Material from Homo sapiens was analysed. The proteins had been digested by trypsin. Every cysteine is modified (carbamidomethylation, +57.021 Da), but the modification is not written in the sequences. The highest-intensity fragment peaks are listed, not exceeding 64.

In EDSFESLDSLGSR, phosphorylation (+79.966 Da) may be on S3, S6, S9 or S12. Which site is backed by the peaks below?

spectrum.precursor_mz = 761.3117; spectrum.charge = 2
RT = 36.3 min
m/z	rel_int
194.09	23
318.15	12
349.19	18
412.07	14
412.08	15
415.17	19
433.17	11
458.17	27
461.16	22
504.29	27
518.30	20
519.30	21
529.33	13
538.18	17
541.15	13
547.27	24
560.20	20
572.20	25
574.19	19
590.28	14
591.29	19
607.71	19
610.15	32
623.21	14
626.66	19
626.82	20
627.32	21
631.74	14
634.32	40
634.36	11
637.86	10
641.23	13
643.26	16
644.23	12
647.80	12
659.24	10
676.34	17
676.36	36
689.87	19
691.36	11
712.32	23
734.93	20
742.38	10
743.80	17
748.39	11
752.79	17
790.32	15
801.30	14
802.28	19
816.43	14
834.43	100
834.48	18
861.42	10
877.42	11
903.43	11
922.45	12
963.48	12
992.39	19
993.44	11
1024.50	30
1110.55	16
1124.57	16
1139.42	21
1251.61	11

Site assignment: S3 (EDS(+79.97)FESLDSLGSR). b3 at 412.07, y8 at 834.43 and y10 at 1110.55 will fit S3 but will not fit S6. Judged by y5 at 519.30, y6 at 634.32 and y8 at 834.43, the fit is to S3 and not to S9. Checked against y5 at 519.30, y6 at 634.32 and y8 at 834.43: S3 fits, no fit for S12.

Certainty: 0.99
Assignments: y5 at 519.30, y6 at 634.32, y8 at 834.43, y9 at 963.48, y10 at 1110.55, b3 at 412.07, y8-18 at 816.43, y11-98^2 at 590.28, y12-98^2 at 647.80, b4-98 at 461.16, b7-98 at 790.32, b9-98 at 992.39, p-98^2 at 712.32, p-17^2 at 752.79